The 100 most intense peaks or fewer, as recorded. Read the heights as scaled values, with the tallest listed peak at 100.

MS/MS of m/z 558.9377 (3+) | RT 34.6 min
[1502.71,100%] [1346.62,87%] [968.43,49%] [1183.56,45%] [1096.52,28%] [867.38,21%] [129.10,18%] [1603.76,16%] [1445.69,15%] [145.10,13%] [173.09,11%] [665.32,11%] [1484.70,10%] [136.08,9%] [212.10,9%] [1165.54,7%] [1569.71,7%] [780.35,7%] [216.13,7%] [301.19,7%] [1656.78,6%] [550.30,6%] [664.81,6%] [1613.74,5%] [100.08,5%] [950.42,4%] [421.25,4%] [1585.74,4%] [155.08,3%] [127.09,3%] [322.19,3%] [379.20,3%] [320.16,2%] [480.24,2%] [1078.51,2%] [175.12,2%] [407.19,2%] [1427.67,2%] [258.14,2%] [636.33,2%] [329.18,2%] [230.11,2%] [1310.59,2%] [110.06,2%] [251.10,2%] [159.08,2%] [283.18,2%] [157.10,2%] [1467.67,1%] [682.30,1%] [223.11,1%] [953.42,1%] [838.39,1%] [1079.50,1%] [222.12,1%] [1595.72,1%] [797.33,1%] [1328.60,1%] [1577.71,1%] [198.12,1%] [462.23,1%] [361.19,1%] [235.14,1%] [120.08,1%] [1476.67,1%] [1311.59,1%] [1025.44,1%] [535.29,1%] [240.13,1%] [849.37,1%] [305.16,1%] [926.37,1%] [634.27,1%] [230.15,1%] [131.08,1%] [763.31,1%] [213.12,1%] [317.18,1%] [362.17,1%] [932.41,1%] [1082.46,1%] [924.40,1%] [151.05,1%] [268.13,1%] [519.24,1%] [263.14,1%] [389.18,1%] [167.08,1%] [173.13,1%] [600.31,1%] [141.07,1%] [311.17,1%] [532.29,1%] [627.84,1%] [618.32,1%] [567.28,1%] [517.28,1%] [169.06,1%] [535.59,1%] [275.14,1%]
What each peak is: 175.12: y1 | 322.19: y2 | 421.25: y3 | 550.30: y4 | 665.32: y5 | 780.35: y6 | 867.38: y7 | 968.43: y8 | 1096.52: y9 | 1183.56: y10 | 1346.62: y11 | 1445.69: y12 | 1502.71: y13 | 1603.76: y14 | 173.09: b2 | 230.11: b3 | 329.18: b4 | 305.16: y2-NH3 | 532.29: y4-H2O | 849.37: y7-H2O | 950.42: y8-H2O | 1078.51: y9-H2O | 1165.54: y10-H2O | 1328.60: y11-H2O | 664.81: y11-H2O^2+ | 1427.67: y12-H2O | 1484.70: y13-H2O | 1585.74: y14-H2O | 155.08: b2-H2O | 212.10: b3-H2O | 311.17: b4-H2O | 145.10: a2 | 301.19: a4 | 129.10: int(GV-CO) | 131.08: int(TG-CO) | 141.07: int(TG-H2O) | 157.10: int(GV) | 159.08: int(TG) | 198.12: int(SK-H2O) | 216.13: int(SK) | 223.11: int(YS-CO) | 230.15: int(KT) | 235.14: int(VY-CO) | 240.13: int(TGV-H2O) | 251.10: int(YS) | 258.14: int(TGV) | 263.14: int(VY) | 317.18: int(SKT) | 320.16: int(GVY) | 361.19: int(YSK-H2O) | 379.20: int(YSK) | 407.19: int(GVYS) | 480.24: int(YSKT) | 120.08: immonium F | 136.08: immonium Y | 1079.50: y9-H2O M+1
Match: ATGVYSKTSDDEVFR
Match confidence: 0.99
Other contenders: n/a
PTMs: none; Molecular formula: C72H111N19O27; Precursor error: +0.9 ppm; Explained intensity: 91%; Bonds covered: 14 of 14; Order not shown by the fragments: none

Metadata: The sample was prepared from Bos taurus. The spectra come from peptides that were not subjected to protease digestion.